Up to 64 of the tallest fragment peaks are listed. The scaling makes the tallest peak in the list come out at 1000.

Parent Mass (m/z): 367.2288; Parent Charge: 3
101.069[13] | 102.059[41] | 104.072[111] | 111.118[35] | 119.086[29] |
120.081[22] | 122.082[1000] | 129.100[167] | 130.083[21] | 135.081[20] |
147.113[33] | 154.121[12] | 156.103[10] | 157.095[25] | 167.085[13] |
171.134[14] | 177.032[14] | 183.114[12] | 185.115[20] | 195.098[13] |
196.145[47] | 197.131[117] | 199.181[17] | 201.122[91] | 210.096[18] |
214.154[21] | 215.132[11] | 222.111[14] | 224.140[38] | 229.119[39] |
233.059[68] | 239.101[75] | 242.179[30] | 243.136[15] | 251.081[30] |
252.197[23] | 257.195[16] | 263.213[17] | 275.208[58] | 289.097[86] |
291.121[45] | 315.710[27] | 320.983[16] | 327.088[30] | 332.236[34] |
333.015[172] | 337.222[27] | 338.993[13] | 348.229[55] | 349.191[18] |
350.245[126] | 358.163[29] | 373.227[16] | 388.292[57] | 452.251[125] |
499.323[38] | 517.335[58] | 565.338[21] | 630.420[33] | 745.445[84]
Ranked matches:
* QLIDLEIKK (99%)
Formula: C50H90N12O15; Explained intensity: 19%; Bonds covered: 6 of 8; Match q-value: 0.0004; Neutral mass: 1098.665 Da; Order not shown by the fragments: Q1-I3
Peak labels:
147.113,y1 +K
275.208,y2 +K
388.292,y3 +I
517.335,y4 +E
630.420,y5 +L
315.710,y5++
745.445,y6 +D
373.227,y6++
257.195,y2-H2O
499.323,y4-H2O
224.140,b2-H2O
337.222,b3-H2O
452.251,b4-H2O
565.338,b5-H2O
214.154,a2

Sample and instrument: The sample was prepared from Paramecium tetraurelia. Anti-FLAG M2 agarose immunoprecipitation from whole-cell lysates, glycine or 3xFLAG peptide elution; TCEP reduction, MMTS blocking, trypsin digestion; nanoACQUITY RP-18 nano-LC, 160 min ACN gradient, Q Exactive data-dependent MS/MS. Recorded for this sample: material: whole-cell extract; time: beginning of sexual cycle (meiosis); medium: WGP medium, then starved; extract: anti-FLAG immunoprecipitate. Proteolysis was carried out with trypsin. Data acquired on Q Exactive.